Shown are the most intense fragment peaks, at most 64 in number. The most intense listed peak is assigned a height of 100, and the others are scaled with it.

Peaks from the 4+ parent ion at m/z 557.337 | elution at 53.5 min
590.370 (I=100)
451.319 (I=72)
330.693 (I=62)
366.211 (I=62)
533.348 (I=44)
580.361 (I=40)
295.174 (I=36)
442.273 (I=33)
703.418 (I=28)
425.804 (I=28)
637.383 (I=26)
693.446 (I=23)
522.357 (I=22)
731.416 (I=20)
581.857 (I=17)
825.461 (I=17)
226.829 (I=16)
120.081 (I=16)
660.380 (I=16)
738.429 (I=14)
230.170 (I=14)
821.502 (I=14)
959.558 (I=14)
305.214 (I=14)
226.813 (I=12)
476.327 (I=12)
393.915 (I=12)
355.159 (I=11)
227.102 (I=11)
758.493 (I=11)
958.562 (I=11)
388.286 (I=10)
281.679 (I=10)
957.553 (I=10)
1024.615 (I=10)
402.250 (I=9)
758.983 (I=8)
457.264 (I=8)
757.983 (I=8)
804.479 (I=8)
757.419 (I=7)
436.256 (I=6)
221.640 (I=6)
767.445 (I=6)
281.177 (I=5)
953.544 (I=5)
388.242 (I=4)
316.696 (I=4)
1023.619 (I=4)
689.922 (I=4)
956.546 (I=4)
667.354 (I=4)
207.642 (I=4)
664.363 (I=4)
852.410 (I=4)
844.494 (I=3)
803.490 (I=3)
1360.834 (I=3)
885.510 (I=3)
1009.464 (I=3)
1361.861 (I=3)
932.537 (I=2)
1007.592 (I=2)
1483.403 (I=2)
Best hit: [TMTpro]-LK[TMTpro]TNNPEQLEK[TMTpro] 99%
Modified residues: a TMTpro tag on the N-terminus, a TMTpro tag on K2 and a TMTpro tag on K11
Chemical formula: C80[13C]21H171N19[15N]6O29
Calculated mass: 2225.3201 Da
Explained intensity: 45%
Bond coverage: 8 of 10
Observed mass: 2225.319 Da
Residues whose order the peaks leave open: L1-K2, P6-E7
What each peak is: internal PE (227.102); y2-H2O(2+) (281.679); cleaved tag (305.214); internal PEQ (355.159); y4-H2O(2+) (402.250); b2(2+) (425.804); y1 (451.319); b3(2+) (476.327); b4(2+) (533.348); y2 (580.361); b5-NH3(2+) (581.857); b5(2+) (590.370); y3 (693.446); b7(2+) (703.418); b8(2+) (767.445); y4-H2O (803.490); y4-NH3 (804.479); y4 (821.502); y5-H2O (932.537)

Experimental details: Protein digestion was performed with trypsin. Acquisition instrument: Orbitrap Fusion Lumos.